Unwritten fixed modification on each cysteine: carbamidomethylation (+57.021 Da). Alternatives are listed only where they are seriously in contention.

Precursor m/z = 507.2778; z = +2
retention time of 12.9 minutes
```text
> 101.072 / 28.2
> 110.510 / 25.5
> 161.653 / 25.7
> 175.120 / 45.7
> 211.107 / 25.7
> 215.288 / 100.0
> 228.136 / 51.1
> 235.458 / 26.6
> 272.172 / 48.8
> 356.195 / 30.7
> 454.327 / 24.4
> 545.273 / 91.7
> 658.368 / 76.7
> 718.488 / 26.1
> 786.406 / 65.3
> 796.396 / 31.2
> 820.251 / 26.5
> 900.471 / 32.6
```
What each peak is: [(658.368, "y5"), (228.136, "b2"), (175.120, "y1"), (900.471, "y7"), (356.195, "b3"), (101.072, "imm. Q"), (211.107, "b2-NH3")]
Candidate: INQLNQQR
Conf.: 99%
Calculated mass: 1012.5414 Da
Matched intensity: 37%
Protein match: Protease Rv3090 (Rv3090, O05769)
Residues: 221-228
Species: Mycobacterium tuberculosis
Measured neutral mass: 1012.541 Da
Residues whose order the peaks leave open: L4-Q7

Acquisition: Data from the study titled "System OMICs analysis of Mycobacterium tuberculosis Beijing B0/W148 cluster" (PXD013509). Species: Mycobacterium tuberculosis. The sample: material: cells; medium: Middlebrook 7H9 with OADC; extract: whole-cell lysate, in-gel trypsin digest. Digested with trypsin. The instrument used was Q Exactive.